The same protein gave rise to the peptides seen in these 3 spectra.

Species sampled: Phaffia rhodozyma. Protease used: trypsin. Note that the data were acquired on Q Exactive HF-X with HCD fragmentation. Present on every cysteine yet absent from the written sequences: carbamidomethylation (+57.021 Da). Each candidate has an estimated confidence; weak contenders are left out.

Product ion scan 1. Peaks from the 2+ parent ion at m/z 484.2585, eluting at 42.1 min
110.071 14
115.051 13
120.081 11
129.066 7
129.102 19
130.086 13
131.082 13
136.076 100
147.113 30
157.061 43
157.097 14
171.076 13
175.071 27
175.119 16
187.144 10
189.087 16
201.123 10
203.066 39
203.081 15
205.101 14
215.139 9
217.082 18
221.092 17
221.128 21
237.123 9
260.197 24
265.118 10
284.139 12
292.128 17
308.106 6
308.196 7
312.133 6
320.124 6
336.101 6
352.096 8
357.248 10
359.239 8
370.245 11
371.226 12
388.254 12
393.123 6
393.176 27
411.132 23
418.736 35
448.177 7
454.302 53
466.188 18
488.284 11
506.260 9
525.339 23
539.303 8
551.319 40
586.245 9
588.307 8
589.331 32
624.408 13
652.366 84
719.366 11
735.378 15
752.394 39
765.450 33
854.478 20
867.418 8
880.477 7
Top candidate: SDITYQLK [0.99]
Fragment annotation:
136.076,imm. Y
652.366,y5+
551.319,y4+
203.066,b2+
765.450,y6+
147.113,y1+
175.071,a2+
393.176,int. TYQ
260.197,y2+
129.102,y1-H2O+
130.086,y1-NH3+
371.226,y3-NH3+
388.254,y3+
370.245,y3-H2O+
506.260,int. ITYQ
880.477,y7+
Likely interfering peptide: TDYTEALR, charge 2, m/z 484.74; its peaks: y1+ 175.119, b2+ 217.082, y3+ 359.239, y4+ 488.284, y5+ 589.331, y6+ 752.394, y7+ 867.418

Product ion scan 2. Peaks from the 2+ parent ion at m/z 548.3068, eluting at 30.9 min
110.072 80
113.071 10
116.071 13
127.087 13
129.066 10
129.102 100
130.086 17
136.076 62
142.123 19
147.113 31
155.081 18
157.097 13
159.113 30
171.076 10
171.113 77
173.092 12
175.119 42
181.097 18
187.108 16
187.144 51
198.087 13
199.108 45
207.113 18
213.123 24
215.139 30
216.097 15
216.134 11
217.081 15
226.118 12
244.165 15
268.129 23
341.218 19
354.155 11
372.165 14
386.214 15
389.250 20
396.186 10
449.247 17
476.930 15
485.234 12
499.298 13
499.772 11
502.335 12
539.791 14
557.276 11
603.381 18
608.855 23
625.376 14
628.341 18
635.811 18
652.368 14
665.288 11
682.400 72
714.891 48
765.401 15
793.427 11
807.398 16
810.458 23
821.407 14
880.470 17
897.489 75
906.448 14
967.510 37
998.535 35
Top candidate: KSDITYQLK [0.99]
Fragment annotation:
129.102,y1-H2O+
136.076,imm. Y
199.108,b2-NH3+
967.510,y8+
147.113,y1+
880.470,y7+
130.086,y1-NH3+
652.368,y5+
539.791,prec-NH3++
216.134,b2+

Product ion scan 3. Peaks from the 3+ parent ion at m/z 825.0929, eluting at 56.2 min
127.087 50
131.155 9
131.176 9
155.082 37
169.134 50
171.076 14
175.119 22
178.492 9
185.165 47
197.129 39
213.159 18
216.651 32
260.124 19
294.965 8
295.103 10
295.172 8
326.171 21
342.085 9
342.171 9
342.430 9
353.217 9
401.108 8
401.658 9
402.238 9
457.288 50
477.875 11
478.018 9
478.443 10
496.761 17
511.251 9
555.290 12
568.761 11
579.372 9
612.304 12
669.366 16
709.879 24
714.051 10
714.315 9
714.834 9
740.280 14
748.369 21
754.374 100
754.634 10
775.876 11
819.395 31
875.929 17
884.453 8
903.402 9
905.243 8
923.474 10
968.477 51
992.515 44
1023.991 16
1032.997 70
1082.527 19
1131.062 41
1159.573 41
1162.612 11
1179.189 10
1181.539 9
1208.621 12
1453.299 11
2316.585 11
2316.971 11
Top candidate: VLPVEGQLSCQHLQNTPDGPKR [0.99]
Fragment annotation:
754.374,y20+++
1032.997,y18++
968.477,y17++
457.288,y4+
185.165,a2+
1131.062,y20++
819.395,y14++
175.119,y1+
326.171,int. PVE
1082.527,y19++
213.159,b2+
875.929,y15++
1023.991,y18-H2O++
669.366,y6+
555.290,y5-NH3+
775.876,y13++
511.251,int. PVEGQ
884.453,y8+

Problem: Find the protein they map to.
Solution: Metallopeptidase (A0A0F7SSB4).

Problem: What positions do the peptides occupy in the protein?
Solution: VLPVEGQLSCQHLQNTPDGPKR (191-212), KSDITYQLK (262-270), SDITYQLK (263-270).

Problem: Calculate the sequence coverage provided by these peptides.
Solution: 31/398 residues (8%).